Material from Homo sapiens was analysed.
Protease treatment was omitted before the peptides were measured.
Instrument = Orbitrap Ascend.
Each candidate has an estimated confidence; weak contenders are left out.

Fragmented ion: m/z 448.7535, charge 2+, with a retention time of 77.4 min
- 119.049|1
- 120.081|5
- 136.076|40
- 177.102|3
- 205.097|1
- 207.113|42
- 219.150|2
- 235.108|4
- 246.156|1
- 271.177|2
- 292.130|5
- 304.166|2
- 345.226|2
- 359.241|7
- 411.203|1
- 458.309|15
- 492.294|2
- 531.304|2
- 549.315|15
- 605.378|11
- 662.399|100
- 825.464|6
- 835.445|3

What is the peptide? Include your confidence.
  AYGFVARI [0.99]

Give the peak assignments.
ion	m/z
Imm-F	120.081
Imm-Y	136.076
internal GF-CO	177.102
internal GF	205.097
a2	207.113
b2	235.108
y2-NH3	271.177
b3	292.130
internal GFV	304.166
y3	359.241
y4	458.309
y5	605.378
y6	662.399
y7	825.464